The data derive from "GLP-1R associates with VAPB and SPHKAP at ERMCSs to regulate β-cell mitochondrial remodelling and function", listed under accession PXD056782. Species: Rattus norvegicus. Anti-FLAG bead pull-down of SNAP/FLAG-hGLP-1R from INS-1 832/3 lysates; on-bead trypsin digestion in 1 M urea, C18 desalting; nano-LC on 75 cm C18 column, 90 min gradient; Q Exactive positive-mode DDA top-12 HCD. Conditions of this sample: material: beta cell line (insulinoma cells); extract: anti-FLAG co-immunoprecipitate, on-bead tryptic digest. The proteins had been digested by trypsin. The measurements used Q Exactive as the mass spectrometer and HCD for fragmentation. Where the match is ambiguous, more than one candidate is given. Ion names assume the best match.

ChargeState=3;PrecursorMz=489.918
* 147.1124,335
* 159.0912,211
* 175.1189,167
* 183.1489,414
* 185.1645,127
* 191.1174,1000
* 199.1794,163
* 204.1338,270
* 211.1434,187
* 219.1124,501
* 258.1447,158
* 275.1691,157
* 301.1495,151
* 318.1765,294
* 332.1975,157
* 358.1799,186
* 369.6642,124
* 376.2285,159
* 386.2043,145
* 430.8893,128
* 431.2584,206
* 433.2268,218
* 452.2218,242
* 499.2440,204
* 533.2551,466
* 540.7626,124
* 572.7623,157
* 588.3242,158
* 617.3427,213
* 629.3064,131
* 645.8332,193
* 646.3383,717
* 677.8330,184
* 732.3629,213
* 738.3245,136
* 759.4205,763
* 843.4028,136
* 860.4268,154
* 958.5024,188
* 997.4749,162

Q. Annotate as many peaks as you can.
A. 147.1124 [y1+] | 204.1338 [y2+] | 318.1765 [y3+] | 431.2584 [y4+] | 617.3427 [y5+] | 732.3629 [y6+] | 860.4268 [y7+] | 997.4749 [y8+] | 499.2440 [y8++] | 572.7623 [y9++] | 629.3064 [y10++] | 677.8330 [y11++] | 452.2218 [y11+++] | 211.1434 [b2+] | 301.1495 [y3-NH3+] | 358.1799 [y6-NH3++] | 843.4028 [y7-NH3+] | 540.7626 [y9-CH4SO++] | 645.8332 [y11-CH4SO++] | 183.1489 [a2+] | 738.3245 [int. PIM[+15.9949]HQD] | 159.0912 [immonium W]

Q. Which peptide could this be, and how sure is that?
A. LPIM[+15.9949]HQDWLNGK, probability 99%